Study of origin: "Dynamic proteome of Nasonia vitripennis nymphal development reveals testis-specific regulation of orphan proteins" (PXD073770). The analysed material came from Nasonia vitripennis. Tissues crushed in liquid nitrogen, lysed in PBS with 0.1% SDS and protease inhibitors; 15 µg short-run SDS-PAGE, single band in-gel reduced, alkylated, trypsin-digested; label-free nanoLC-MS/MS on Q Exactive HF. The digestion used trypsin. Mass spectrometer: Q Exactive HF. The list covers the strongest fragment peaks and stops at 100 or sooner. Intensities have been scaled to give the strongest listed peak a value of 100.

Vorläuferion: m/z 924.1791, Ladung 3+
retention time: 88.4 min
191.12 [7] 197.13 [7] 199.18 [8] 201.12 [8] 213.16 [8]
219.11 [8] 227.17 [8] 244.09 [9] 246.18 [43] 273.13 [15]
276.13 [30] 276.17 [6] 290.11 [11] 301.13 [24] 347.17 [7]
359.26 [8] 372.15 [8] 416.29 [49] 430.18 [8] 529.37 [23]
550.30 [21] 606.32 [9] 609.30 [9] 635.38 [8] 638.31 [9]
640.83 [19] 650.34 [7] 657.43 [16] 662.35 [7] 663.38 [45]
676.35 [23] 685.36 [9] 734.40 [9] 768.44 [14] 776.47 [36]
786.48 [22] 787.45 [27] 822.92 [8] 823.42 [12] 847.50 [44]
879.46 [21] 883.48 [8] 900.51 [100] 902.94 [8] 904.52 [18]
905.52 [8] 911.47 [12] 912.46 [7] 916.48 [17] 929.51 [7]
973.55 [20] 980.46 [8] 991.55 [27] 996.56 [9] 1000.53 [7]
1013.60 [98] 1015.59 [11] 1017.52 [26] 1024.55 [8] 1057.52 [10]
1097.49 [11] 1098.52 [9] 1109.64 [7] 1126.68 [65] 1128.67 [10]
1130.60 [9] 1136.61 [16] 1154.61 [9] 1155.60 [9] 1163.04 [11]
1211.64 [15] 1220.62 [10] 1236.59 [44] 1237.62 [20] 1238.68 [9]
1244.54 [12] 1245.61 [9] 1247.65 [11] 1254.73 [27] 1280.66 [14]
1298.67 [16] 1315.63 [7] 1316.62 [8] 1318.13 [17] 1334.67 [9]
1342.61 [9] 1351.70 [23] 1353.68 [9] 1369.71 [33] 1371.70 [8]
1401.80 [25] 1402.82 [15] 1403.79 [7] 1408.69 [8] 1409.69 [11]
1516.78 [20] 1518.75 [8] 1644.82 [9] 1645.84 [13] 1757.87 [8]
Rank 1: LAIDHILAGSYGSAFQLLNEQLGIVK
Estimated confidence: very high
Also possible: -
Modified residues: none
Formula: C127H204N32O37
Monoisotopic mass: 2769.5065 Da
Cleavages seen: 20 of 25
Precursor neutral mass: 2769.515 Da
Residues whose order the peaks leave open: L1-H5, V25-K26
Ions assigned: 246.18 = y2; 359.26 = y3; 416.29 = y4; 529.37 = y5; 657.43 = y6; 786.48 = y7; 900.51 = y8; 1013.60 = y9; 1126.68 = y10; 1254.73 = y11; 1401.80 = y12; 550.30 = b5; 663.38 = b6; 776.47 = b7; 847.50 = b8; 904.52 = b9; 991.55 = b10; 1154.61 = b11; 1211.64 = b12; 606.32 = b12^2; 1298.67 = b13; 1369.71 = b14; 685.36 = b14^2; 1516.78 = b15; 1644.82 = b16; 822.92 = b16^2; 879.46 = b17^2; 883.48 = y8-NH3; 996.56 = y9-NH3; 1109.64 = y10-NH3; 973.55 = b10-H2O; 1136.61 = b11-H2O; 1280.66 = b13-H2O; 640.83 = b13-H2O^2; 1351.70 = b14-H2O; 676.35 = b14-H2O^2; 635.38 = a6; 191.12 = int AF-CO; 199.18 = int IL-CO; 213.16 = int IV; 219.11 = int AF; 227.17 = int IL; 244.09 = int NE; 276.13 = int FQ; 347.17 = int AFQ; 372.15 = int NEQ; 1645.84 = b16 13C